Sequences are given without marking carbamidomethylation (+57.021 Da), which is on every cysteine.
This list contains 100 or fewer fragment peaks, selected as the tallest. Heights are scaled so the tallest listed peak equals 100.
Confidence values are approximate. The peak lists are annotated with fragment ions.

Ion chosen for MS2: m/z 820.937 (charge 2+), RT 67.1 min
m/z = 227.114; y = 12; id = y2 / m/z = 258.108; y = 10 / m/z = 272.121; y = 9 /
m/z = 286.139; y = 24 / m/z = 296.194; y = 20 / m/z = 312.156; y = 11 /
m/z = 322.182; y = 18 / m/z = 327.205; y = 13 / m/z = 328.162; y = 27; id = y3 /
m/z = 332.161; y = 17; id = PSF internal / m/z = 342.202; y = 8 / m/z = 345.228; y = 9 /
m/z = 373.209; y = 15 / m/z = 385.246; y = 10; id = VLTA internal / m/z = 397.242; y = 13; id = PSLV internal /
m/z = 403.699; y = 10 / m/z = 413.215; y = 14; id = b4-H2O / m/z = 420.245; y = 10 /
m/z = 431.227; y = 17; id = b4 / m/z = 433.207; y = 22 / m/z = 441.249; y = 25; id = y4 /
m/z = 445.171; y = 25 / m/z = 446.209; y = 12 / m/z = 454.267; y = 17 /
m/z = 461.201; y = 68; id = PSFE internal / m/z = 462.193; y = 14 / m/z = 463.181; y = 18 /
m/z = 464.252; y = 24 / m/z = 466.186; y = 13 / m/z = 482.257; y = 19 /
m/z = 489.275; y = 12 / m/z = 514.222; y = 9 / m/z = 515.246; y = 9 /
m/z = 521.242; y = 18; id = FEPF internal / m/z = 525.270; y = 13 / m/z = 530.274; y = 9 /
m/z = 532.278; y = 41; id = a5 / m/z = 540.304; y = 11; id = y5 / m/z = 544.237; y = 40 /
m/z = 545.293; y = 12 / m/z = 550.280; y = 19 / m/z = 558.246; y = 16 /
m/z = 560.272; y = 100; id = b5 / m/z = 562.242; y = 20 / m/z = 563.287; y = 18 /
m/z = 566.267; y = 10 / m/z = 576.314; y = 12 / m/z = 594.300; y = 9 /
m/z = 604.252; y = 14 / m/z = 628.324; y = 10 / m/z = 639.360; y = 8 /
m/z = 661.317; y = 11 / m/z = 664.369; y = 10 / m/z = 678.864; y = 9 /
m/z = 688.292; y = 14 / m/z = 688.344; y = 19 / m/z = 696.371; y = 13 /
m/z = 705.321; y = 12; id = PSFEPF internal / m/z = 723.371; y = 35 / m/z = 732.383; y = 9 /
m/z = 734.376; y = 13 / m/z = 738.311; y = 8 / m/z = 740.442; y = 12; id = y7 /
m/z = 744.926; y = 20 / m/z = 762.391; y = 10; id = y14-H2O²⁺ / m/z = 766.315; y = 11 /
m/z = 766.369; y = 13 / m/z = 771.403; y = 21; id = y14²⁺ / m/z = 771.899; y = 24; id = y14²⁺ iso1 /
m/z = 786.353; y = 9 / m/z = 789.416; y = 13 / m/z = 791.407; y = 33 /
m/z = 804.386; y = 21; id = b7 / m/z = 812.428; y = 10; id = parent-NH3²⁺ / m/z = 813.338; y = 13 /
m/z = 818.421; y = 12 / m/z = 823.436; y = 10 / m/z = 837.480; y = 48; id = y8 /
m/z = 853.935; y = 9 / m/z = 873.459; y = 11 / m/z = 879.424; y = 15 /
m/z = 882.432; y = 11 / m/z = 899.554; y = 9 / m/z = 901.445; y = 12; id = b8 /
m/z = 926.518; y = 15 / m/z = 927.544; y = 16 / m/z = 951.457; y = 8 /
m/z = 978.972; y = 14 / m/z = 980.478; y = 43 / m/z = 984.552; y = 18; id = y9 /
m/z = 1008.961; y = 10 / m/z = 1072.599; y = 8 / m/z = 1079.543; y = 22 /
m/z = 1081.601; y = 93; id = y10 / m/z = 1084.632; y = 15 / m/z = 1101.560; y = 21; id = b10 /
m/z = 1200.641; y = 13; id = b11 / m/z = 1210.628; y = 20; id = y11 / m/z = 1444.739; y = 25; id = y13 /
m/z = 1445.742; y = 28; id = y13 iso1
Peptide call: VPSFEPFPSLVLTAH
Posterior probability: 0.99
Mods: none; Formula: C79H117N17O21; Bond coverage: 11 of 14; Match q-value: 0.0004; Measured neutral mass: 1639.859 Da; Termini: one end was not made by the enzyme

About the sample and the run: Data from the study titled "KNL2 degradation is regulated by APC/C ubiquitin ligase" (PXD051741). The sample under study is from Arabidopsis thaliana. Sample details: extract: IgG bead affinity purification, in-gel tryptic digest. The peptides come from proteins digested with trypsin. Data were collected on maXis.